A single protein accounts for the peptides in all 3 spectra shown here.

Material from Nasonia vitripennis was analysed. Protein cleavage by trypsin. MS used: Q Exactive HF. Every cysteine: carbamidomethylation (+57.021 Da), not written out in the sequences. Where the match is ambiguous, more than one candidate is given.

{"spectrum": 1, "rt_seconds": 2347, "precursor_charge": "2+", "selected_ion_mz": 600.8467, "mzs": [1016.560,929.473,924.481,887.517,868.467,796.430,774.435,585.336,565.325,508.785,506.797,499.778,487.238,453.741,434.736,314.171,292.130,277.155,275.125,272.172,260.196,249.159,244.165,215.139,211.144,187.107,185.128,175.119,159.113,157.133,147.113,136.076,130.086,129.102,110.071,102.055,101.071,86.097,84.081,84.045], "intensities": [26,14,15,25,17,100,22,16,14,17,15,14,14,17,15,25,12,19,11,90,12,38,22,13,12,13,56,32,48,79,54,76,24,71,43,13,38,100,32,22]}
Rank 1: ALEIEKELQK - 0.95
Identified fragments: [(86.097, "L/I immonium"), (157.133, "a_2"), (129.102, "y_1-H2O"), (185.128, "b_2"), (147.113, "y_1"), (101.071, "Q immonium"), (84.081, "K-NH3 immonium"), (1016.560, "y_8"), (314.171, "b_3"), (887.517, "y_7"), (130.086, "y_1-NH3"), (774.435, "y_6"), (84.045, "E-H2O immonium"), (508.785, "y_8 2+"), (565.325, "y_9 2+"), (499.778, "y_8-H2O 2+"), (102.055, "E immonium")]

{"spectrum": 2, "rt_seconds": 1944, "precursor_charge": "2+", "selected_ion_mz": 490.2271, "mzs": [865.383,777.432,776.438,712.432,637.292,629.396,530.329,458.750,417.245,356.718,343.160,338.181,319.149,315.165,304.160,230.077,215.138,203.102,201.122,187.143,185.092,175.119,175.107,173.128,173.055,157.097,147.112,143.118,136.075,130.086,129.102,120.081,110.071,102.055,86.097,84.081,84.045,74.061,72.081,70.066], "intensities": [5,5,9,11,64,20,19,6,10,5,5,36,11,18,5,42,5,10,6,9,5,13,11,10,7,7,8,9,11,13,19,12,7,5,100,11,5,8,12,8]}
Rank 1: DGGIPSDYR - 0.99
Identified fragments: [(86.097, "L/I immonium"), (637.292, "y_5"), (230.077, "b_3"), (338.181, "y_2"), (315.165, "a_4"), (175.119, "y_1"), (136.075, "Y immonium"), (319.149, "y_5 2+"), (70.066, "P immonium"), (173.055, "b_2"), (157.097, "int PS-CO"), (185.092, "int PS"), (343.160, "b_4")]

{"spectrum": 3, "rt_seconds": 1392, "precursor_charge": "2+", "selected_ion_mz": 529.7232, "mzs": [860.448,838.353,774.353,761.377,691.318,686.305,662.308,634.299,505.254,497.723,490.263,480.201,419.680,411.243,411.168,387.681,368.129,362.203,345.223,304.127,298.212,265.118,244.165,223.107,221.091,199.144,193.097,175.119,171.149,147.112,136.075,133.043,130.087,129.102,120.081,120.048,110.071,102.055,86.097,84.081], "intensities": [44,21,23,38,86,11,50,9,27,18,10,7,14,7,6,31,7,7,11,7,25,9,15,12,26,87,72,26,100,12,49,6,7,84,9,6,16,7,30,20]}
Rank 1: GYM[Oxidation]GECGLR - 0.99
Identified fragments: [(691.318, "y_6"), (193.097, "a_2"), (136.075, "Y immonium"), (387.681, "y_7-CH4SO 2+"), (86.097, "L/I immonium"), (505.254, "y_4"), (175.119, "y_1"), (221.091, "b_2"), (774.353, "y_7-CH4SO"), (838.353, "y_7"), (497.723, "precursor-CH4SO 2+"), (419.680, "y_7 2+"), (345.223, "y_3"), (634.299, "y_5"), (102.055, "E immonium"), (304.127, "b_3-CH4SO"), (368.129, "b_3"), (411.168, "y_7-NH3 2+"), (133.043, "C(cam) immonium")]
Likely interfering peptide: VVVVGDQSAGK, charge 2, m/z 529.80; its peaks: y_1 147.112, b_2 199.144, b_3 298.212, y_4 362.203, y_5 490.263, y_7 662.308, y_8 761.377, y_9 860.448

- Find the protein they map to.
  alanine transaminase (A0A7M7GC84).

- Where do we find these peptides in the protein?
  ALEIEKELQK (105-114), DGGIPSDYR (204-212), GYMGECGLR (374-382).

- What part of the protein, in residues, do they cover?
  Covered residues: 28/555 (5%).